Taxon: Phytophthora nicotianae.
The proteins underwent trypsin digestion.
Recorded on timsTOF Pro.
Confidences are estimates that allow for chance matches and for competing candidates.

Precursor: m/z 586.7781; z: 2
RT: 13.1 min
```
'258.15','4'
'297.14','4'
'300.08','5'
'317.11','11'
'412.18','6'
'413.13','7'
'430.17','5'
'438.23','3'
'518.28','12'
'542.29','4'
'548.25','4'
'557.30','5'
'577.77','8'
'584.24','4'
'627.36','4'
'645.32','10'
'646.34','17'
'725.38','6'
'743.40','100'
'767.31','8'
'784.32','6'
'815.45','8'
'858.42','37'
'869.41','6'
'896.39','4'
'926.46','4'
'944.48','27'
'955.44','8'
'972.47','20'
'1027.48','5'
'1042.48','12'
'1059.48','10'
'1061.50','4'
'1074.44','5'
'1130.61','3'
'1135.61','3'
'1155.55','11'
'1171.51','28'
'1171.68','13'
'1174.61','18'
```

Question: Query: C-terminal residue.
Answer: The residue is lysine (K).

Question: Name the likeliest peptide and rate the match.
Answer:
#1 [+42.0106]-ASNDPQEIEK - confident, 99%

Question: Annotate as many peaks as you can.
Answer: 743.40 (y6), 858.42 (y7), 972.47 (y8), 646.34 (y5), 518.28 (y4), 317.11 (internal SND), 1059.48 (y9), 577.77 (prec-18(2+)), 955.44 (y8-17), 413.13 (b4-17), 725.38 (y6-18), 784.32 (b7), 258.15 (y2-18)

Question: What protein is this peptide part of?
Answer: Uncharacterized protein (L917_15532, W2KHS2), residues 2 to 11; number of other genes with the same peptide: 1.

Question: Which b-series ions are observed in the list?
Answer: b7.